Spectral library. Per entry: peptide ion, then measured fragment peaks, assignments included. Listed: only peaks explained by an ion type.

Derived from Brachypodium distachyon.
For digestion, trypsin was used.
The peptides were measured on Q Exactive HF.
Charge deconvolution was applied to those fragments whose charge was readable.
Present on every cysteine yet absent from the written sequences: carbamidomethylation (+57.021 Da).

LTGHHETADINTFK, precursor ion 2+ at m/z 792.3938
110.072 9 imm(H)
120.081 7 imm(F)
129.102 13 y1-H2O
130.086 6 y1-NH3
147.113 11 y1
167.093 5 int GH-CO
195.088 2 int GH
216.097 2 int NT
267.109 2 int HE
275.125 2 int HH
276.170 2 y2-H2O
294.181 15 y2
296.134 1 int TGH
381.224 10 a4
395.229 7 y3
409.219 9 b4
492.246 1 y4-NH3
509.272 5 y4
518.283 6 a5
528.263 2 b5-H2O
546.278 7 b5
622.356 9 y5
675.317 7 b6
735.855 3 y13++
758.358 2 b7-H2O
776.372 3 b7
808.420 3 y7
847.413 2 b8
909.470 7 y8
944.415 2 b9-H2O
962.430 17 b9
1020.497 2 y9-H2O
1021.479 2 y9-NH3
1038.509 11 y9
1075.512 11 b10
1157.557 1 y10-H2O
1171.542 1 b11-H2O
1175.569 23 y10
1189.556 8 b11
1272.597 6 b12-H2O
1290.606 4 b12
1312.623 6 y11
1369.652 5 y12
1452.685 2 y13-H2O
1583.783 100 parent
P(correct): 0.99

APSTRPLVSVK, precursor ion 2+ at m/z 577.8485
129.102 33 y1-H2O
130.087 15 y1-NH3
141.102 7 a2
147.113 24 y1
169.097 4 b2
246.181 7 y2
333.213 9 y3
411.745 2 b8++
513.278 3 b5
533.818 2 y10-NH3++
642.422 2 y6
723.415 3 b7
794.492 4 a8
822.484 8 b8
881.523 2 a9
891.507 7 b9-H2O
909.518 19 b9
980.591 12 a10
986.602 7 y9
1008.585 12 b10
1083.657 15 y10
1154.696 100 parent
P(correct): 0.99

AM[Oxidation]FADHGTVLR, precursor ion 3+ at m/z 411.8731
110.072 50 imm(H)
112.087 4 imm(R-NH3)
120.081 100 imm(F)
155.081 19 b2-CH4SO
158.093 9 y1-NH3
175.119 37 y1
219.080 5 b2
271.174 6 y2-NH3
288.201 7 y2
302.149 3 b3-CH4SO
387.272 6 y3
390.209 3 y7-H2O++
419.174 2 b4-H2O
488.214 5 b5-CH4SO
488.319 8 y4
527.329 4 y5-H2O
545.340 48 y5
682.400 34 y6
797.424 14 y7
850.455 4 y8-H2O
868.465 6 y8
1015.540 8 y9
P(correct): 0.99